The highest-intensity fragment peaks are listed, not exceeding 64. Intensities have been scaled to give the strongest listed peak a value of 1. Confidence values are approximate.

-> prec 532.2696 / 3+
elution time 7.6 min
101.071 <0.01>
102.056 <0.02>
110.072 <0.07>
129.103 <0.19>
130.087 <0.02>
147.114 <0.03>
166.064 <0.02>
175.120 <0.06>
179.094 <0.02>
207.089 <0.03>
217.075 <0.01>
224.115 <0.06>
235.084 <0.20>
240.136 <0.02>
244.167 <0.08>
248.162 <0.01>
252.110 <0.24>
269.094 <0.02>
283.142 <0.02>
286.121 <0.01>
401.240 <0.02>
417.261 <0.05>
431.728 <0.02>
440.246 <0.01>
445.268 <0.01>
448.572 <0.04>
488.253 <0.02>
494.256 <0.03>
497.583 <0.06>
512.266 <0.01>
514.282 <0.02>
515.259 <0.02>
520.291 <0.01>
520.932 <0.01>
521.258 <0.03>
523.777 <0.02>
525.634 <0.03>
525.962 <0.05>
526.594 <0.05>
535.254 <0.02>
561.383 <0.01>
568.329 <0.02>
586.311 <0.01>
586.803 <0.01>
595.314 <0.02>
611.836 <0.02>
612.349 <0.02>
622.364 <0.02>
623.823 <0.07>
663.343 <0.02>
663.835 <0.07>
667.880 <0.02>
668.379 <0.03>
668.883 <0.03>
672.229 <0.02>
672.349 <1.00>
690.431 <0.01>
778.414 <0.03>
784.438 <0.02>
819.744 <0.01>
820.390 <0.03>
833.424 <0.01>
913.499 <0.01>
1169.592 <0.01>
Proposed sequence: NHPGQMETAANIRR
Reliability: 0.90
Elemental formula: C64H107N25O21S
Error: +4.7 ppm
Share of listed intensity explained: 63%
Bond coverage: 6 of 13
Taxon: Acididesulfobacillus acetoxydans
Observed mass: 1593.787 Da
Order not shown by the fragments: Q5-E7, T8-R13
Annotation:
- 175.12: y(1)
- 401.24: y(7)^2+
- 595.31: y(10)^2+
- 623.82: y(11)^2+
- 672.35: y(12)^2+
- 448.57: y(12)^3+
- 494.26: y(13)^3+
- 252.11: b(2)
- 586.31: y(10)-H2O^2+
- 586.80: y(10)-NH3^2+
- 663.34: y(12)-H2O^2+
- 663.84: y(12)-NH3^2+
- 235.08: b(2)-NH3
- 224.12: a(2)
- 526.59: precursor-NH3^3+
- 283.14: internal PGQ
- 101.07: imm Q
- 102.06: imm E
- 110.07: imm H

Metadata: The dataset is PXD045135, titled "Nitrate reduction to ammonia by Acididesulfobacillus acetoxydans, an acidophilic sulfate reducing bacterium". The specimen is from Acididesulfobacillus acetoxydans. Recorded for this sample: strain: DSM 29876; material: cells; medium: anoxic basal medium with glycerol and yeast extract; time: mid-exponential phase; treatment: nitrate as electron acceptor (20 mM nitrate). Enzyme: trypsin. The peptide ions were fragmented by HCD; the mass spectrometer was Orbitrap Exploris 480.